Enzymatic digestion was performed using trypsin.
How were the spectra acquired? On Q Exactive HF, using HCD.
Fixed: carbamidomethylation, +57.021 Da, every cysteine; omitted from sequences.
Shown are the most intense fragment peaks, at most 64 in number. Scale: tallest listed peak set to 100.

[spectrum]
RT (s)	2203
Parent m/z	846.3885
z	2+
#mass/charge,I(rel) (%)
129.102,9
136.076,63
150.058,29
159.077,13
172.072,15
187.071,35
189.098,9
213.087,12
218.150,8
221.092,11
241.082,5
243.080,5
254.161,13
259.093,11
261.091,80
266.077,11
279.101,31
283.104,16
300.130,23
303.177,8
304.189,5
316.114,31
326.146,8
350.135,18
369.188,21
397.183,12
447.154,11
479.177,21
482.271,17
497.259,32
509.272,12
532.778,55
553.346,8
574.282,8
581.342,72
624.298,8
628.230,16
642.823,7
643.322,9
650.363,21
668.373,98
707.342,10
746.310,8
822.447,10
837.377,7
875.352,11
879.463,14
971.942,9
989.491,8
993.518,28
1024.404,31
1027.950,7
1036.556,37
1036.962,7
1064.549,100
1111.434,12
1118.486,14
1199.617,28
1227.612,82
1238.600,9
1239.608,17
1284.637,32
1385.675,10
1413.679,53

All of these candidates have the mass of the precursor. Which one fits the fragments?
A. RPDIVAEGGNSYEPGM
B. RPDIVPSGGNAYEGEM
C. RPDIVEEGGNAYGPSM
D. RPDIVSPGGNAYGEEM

RPDIVSPGGNAYGEEM, labeled D. For the b and y ions, the match counts are 6 for A, 17 for B, 6 for C and 21 for D.

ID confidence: almost certain, 99%
Assigned peaks: 136.076 imm Y | 150.058 y1 | 159.077 internal GE-CO | 172.072 internal GN | 187.071 internal GE | 213.087 internal PD | 221.092 internal YG | 241.082 internal EE-H2O | 254.161 b2 | 259.093 internal EE | 261.091 y2-H2O | 279.101 y2 | 300.130 internal GGNA | 316.114 internal GEE | 326.146 internal PGGN | 350.135 internal YGE | 369.188 b3 | 397.183 internal PGGNA | 447.154 y4-H2O | 479.177 internal YGEE | 482.271 b4 | 497.259 b10++ | 532.778 b11++ | 553.346 a5 | 581.342 b5 | 628.230 y5 | 642.823 b13++ | 643.322 b13++ isotope | 650.363 b6-H2O | 668.373 b6 | 707.342 b14++ | 822.447 b8 | 837.377 prec-H2O++ | 879.463 b9 | 993.518 b10 | 1024.404 y10 | 1036.556 a11 | 1064.549 b11 | 1111.434 y11 | 1199.617 a12 | 1227.612 b12 | 1284.637 b13 | 1385.675 a14 | 1413.679 b14